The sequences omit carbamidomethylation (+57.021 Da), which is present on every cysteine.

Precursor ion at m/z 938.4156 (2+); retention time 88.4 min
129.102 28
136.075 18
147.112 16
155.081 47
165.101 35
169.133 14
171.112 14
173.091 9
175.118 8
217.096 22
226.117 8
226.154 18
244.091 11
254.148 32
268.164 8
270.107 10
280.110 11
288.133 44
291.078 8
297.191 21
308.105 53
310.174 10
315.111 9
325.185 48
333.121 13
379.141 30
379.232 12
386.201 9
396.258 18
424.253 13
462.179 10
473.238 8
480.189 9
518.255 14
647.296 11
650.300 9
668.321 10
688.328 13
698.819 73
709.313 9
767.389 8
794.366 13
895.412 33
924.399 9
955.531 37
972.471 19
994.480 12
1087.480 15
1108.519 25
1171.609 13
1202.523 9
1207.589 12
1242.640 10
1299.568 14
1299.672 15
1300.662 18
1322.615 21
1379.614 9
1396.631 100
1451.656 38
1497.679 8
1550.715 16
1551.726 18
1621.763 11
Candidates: {"FCATPPDDGNLSQYYK": "very high"}
Formula: C83H118N20O28S | Monoisotopic mass: 1874.8145 Da | Error: +1.1 ppm | Share of listed intensity explained: 40% | Protein match: Sorbitol dehydrogenase (SORD, A0A671VAM2) | Protein's organism: Sparus aurata | Observed mass: 1874.817 Da | Order not fixed by the main ion series: F1-C2, G9-L11, S12-Q13
Fragment annotation: 129.102 is y(1)-H2O | 136.075 is Imm-Y | 147.112 is y(1) | 280.110 is a(2) | 308.105 is b(2) | 310.174 is y(2) | 315.111 is internal CAT-H2O | 333.121 is internal CAT | 379.141 is b(3) | 462.179 is b(4)-H2O | 473.238 is y(3) | 480.189 is b(4) | 688.328 is y(5) | 698.819 is y(12)²⁺ | 972.471 is y(8) | 1202.523 is y(10) | 1299.568 is y(11) | 1379.614 is y(12)-NH3 | 1396.631 is y(12) | 1497.679 is y(13) | 1550.715 is y(14)-H2O | 1551.726 is y(14)-H2O iso1

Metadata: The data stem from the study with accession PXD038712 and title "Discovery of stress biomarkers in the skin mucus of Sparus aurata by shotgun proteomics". Sample from Sparus aurata. Protein cleavage by trypsin. Instrument of acquisition: Q Exactive.